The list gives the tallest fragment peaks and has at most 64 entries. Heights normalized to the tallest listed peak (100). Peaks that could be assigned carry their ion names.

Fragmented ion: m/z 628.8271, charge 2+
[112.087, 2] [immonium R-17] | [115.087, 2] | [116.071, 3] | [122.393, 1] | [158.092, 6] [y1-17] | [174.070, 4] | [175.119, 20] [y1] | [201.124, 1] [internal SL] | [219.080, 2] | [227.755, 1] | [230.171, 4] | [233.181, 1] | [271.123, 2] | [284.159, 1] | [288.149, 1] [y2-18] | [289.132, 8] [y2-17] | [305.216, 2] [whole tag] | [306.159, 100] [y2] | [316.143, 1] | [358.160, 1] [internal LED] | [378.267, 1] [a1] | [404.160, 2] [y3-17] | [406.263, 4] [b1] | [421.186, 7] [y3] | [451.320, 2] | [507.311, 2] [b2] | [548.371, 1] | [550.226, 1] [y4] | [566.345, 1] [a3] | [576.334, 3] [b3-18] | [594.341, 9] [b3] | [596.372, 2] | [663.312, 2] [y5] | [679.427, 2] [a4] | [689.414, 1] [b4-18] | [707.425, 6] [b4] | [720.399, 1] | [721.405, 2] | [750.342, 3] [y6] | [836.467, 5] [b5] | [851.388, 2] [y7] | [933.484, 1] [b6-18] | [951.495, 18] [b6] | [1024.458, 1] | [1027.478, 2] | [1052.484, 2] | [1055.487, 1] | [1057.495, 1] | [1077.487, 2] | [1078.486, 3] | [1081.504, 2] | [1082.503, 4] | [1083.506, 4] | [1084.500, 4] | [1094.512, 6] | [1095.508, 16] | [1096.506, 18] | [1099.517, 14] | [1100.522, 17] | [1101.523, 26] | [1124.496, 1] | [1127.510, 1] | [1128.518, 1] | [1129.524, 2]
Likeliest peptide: [TMTpro]-TTSLEDMR
Estimated confidence: almost certain, 99%
Competing matches: none in contention
Modified residues: a TMTpro tag on the N-terminus; Formula: C45[13C]7H90N12[15N]2O19S; Mass error: -0.5 ppm; Protein match: C-1-tetrahydrofolate synthase, cytoplasmic (MTHFD1, P11586); Location: 576-583

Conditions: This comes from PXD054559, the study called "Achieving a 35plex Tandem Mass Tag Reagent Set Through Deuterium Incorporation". The sample comes from Homo sapiens. The sample: material: cells. Proteolysis: trypsin. The fragmentation method was HCD.